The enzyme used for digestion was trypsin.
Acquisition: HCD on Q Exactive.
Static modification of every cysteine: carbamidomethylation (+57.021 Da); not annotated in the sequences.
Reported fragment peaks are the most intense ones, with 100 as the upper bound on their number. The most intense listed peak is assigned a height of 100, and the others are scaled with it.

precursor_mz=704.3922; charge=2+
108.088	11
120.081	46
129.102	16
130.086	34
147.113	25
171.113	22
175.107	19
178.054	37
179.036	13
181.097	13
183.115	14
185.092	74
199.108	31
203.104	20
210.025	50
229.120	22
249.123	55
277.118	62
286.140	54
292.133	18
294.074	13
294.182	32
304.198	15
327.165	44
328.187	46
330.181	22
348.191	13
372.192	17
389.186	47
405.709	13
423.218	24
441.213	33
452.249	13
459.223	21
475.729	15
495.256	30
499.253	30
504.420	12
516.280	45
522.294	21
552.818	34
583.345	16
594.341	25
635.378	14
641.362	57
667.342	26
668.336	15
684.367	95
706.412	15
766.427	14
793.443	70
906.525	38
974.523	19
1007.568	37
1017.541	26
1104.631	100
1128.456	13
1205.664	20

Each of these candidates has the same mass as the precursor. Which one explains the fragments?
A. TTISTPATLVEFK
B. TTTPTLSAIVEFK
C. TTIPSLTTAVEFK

Answer B: TTTPTLSAIVEFK.

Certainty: 99%
Fragment ions:
Imm-F: 120.081
y1-H2O: 129.102
y1-NH3: 130.086
y1: 147.113
TP-CO internal: 171.113
a2: 175.107
TP-H2O internal: 181.097
b2-H2O: 185.092
TP internal: 199.108
b2: 203.104
VE internal: 229.120
EF-CO internal: 249.123
EF internal: 277.118
b3-H2O: 286.140
y2: 294.182
y3: 423.218
y4: 522.294
y10++: 552.818
PTLSAI internal: 583.345
y11-H2O++: 594.341
y5: 635.378
b7-H2O: 684.367
y6: 706.412
y7: 793.443
y8: 906.525
y9: 1007.568
y10: 1104.631
y11: 1205.664